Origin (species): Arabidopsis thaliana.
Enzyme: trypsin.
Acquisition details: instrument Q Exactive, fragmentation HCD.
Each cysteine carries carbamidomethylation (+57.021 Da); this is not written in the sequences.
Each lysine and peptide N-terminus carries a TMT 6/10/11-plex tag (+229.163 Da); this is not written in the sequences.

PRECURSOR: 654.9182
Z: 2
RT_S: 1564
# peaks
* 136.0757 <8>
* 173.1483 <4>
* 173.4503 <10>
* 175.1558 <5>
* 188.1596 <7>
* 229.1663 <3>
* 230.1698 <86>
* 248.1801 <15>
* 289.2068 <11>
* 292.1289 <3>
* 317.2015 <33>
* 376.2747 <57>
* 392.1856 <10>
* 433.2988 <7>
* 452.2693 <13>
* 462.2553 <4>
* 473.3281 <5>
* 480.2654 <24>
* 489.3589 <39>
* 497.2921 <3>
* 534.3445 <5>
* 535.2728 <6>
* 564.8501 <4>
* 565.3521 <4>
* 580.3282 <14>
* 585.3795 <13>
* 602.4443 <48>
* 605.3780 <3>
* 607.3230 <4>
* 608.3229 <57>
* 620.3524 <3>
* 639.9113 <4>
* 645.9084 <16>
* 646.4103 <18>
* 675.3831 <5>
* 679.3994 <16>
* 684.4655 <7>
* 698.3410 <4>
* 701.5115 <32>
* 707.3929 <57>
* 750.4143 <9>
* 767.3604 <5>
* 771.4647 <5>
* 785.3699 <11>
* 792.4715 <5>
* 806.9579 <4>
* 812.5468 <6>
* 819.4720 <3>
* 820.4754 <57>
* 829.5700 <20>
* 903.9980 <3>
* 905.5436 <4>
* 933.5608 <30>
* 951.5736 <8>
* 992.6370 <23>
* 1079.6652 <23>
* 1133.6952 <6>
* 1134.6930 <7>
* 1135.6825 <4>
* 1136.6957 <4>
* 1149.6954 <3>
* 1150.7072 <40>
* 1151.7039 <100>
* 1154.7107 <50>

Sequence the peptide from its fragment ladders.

Converting the precursor at m/z 654.9182 (2+) to neutral mass gives 1307.822 Da.

y ladder (C-terminus first), start = water + proton (19.018):
y1 376.2747: +357.2569 = K(+229.16)
y2 489.3589: +113.0842 = L/I
y3 602.4443: +113.0854 = L/I
y4 701.5115: +99.0672 = V
y5 829.5700: +128.0585 = Q
y6 992.6370: +163.0670 = Y
From the last y ion to the intact peptide (MH+): 316.19 = S with the terminal +229.16

The b series is read from the N-terminus and starts from a proton (1.007):
b1 317.2015: +316.1942 = S with the terminal +229.16
b2 480.2654: +163.0639 = Y
b3 608.3229: +128.0575 = Q
b4 707.3929: +99.0700 = V
b5 820.4754: +113.0825 = L/I
b6 933.5608: +113.0854 = L/I
Delta mass, final b ion to full peptide (MH+ minus water): 357.26 = K(+229.16)

The match is the peptide SYQVLLK. Its calculated mass is 1307.822 Da. Caveat: nothing in these steps tells L from I.

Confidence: almost certain
What each peak is: 136.0757 (Y immonium), 230.1698 (tag ion), 289.2068 (a1), 292.1289 (internal-YQ), 317.2015 (b1), 376.2747 (y1), 452.2693 (a2), 462.2553 (b2-H2O), 480.2654 (b2), 489.3589 (y2), 580.3282 (a3), 602.4443 (y3), 608.3229 (b3), 645.9084 (precursor-H2O^2), 646.4103 (precursor-NH3^2), 679.3994 (a4), 701.5115 (y4), 707.3929 (b4), 812.5468 (y5-NH3), 820.4754 (b5), 829.5700 (y5), 933.5608 (b6), 992.6370 (y6)